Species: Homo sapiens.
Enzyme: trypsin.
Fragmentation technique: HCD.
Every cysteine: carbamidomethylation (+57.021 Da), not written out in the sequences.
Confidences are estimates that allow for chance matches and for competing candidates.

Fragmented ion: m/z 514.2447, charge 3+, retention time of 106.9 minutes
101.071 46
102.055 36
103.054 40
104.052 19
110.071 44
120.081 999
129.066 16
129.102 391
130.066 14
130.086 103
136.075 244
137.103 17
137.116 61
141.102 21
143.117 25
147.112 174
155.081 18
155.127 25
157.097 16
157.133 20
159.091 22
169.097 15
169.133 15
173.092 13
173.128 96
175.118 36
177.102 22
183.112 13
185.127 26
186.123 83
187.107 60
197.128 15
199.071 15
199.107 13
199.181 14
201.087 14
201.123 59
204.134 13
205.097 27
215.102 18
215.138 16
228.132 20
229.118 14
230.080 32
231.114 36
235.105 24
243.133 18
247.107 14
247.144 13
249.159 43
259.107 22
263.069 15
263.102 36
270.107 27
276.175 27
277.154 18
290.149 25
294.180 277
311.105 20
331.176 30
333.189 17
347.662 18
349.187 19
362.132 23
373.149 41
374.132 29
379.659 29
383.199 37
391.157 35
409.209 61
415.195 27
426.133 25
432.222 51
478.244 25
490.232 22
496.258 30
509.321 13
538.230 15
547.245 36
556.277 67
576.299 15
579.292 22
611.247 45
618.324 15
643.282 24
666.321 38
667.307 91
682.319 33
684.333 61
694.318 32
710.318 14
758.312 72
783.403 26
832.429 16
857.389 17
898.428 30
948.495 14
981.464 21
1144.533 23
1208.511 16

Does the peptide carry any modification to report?
Affirmative: oxidation on M5.

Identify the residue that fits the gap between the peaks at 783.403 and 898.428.
The gap comes to 115.025. The residue that fits is aspartate (D), residue mass 115.027.

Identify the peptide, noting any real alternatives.
FGKYM[Oxidation]DVQFDFK [high]

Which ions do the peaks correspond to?
101.071 (imm Q), 104.052 (imm M), 120.081 (imm F), 129.102 (y1-H2O), 130.086 (y1-NH3), 136.075 (imm Y), 147.112 (y1), 177.102 (a2), 186.123 (GK internal), 187.107 (DV-CO internal), 205.097 (b2), 215.102 (DV internal), 228.132 (VQ internal), 235.105 (FD-CO internal), 263.069 (M[Oxidation]D internal), 263.102 (FD internal), 277.154 (y2-NH3), 294.180 (y2), 311.105 (YM[Oxidation] internal), 333.189 (b3), 349.187 (GKY internal), 379.659 (b6^2), 383.199 (y6-H2O^2), 391.157 (QFD internal), 409.209 (y3), 426.133 (YM[Oxidation]D internal), 478.244 (b4-H2O), 490.232 (DVQF internal), 496.258 (b4), 538.230 (QFDF internal), 556.277 (y4), 579.292 (b5-CH4SO), 643.282 (b5), 666.321 (y5-H2O), 667.307 (y5-NH3), 684.333 (y5), 694.318 (b6-CH4SO), 758.312 (b6), 783.403 (y6), 857.389 (b7), 898.428 (y7), 981.464 (y8-CH4SO), 1144.533 (y9-CH4SO), 1208.511 (y9)